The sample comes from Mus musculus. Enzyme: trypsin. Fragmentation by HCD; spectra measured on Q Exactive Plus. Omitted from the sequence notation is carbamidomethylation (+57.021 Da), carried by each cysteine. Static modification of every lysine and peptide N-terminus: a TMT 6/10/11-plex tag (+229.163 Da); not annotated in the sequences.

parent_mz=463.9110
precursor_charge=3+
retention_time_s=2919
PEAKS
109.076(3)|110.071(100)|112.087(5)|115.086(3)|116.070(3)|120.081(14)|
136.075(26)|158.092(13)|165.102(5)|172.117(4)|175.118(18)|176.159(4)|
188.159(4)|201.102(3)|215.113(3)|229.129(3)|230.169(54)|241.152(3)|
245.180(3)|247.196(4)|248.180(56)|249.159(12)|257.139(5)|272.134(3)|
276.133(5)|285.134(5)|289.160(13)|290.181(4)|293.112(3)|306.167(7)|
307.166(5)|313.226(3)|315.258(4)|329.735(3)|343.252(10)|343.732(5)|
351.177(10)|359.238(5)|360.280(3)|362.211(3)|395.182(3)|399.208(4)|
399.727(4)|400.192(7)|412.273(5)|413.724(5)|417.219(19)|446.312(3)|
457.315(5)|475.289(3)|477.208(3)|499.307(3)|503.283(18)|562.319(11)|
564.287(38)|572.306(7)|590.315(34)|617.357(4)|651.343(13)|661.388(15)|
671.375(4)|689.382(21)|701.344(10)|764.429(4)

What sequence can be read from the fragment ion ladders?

The neutral mass is 1388.711 Da for the 3+ precursor at m/z 463.9110.

With water plus a proton (19.018) as the starting point, the y ladder from the C-terminus reads:
y1 175.118: +156.100 = R
y? 289.160: +114.042 = tentatively N, or G + G
y? 417.219: +128.059 = Q
y? 564.287: +147.068 = F
y? 701.344: +137.057 = H
From the final y ion to the whole peptide (MH+): 688.37 = a gap of unknown composition

b series, reading in from the N-terminus, initial value a proton (1.007):
b1 343.252: +342.245 = L/I with the terminal +229.16
b2 503.283: +160.031 = C(+57.02)
b3 590.315: +87.032 = S
b4 689.382: +99.067 = V

From these steps alone: LCSVHFQ[114.042]R. L is written for L/I.

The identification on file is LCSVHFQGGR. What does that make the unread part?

114.042 = GG (calculated 114.043)
Total: 1388.719 Da calculated, 1388.711 Da from the precursor.

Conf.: secure, 99%
Identified fragments:
H immonium 110.071
cleaved tag 230.169
y5 564.287
b3 590.315
b4 689.382
y4 417.219
b2 503.283
y1 175.118
a4 661.388
F immonium 120.081
y1-NH3 158.092
y3 289.160
a3 562.319
b1 343.252
y6 701.344
y6²⁺ 351.177
b3-H2O 572.306
y4-NH3 400.192
R-NH3 immonium 112.087
int(HF) 285.134
b5²⁺ 413.724
int(HF-CO) 257.139
int(FQ) 276.133
y4-H2O 399.208
a1 315.258
b4-H2O 671.375
y3-NH3 272.134
y2-NH3 215.113
a2 475.289